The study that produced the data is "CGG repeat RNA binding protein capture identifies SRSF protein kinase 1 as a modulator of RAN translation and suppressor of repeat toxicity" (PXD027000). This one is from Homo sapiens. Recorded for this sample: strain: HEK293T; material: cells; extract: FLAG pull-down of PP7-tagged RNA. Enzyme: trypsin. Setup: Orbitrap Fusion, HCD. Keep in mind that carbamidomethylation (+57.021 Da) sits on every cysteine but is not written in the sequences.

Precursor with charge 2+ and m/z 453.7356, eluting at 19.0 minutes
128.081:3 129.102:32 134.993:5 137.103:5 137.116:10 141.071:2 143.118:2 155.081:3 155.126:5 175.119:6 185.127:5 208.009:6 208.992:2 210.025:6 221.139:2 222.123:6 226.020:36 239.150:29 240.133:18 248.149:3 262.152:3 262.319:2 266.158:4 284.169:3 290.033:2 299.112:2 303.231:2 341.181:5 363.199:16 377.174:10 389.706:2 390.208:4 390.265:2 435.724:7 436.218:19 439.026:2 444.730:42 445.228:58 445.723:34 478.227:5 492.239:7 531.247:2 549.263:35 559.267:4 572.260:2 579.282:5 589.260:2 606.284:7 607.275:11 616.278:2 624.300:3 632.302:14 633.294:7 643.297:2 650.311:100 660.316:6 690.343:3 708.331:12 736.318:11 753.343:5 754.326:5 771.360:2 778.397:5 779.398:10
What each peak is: 175.119 y1 +R; 262.152 y2 +S; 363.199 y3 +T; 492.239 y4 +E; 549.263 y5 +G; 650.311 y6 +T; 389.706 y7^2 +K; 531.247 y5-H2O; 632.302 y6-H2O; 239.150 b2-H2O; 240.133 b2-NH3; 341.181 b3-NH3; 444.730 prec-H2O^2
Interpretation: QKTGETSR (confidence 99%)
Chemical formula: C35H63N13O15; Theoretical neutral mass: 905.4567 Da; Matched intensity: 41%; Protein: Activated RNA polymerase II transcriptional coactivator p15 (SUB1, P53999); Observed mass: 905.457 Da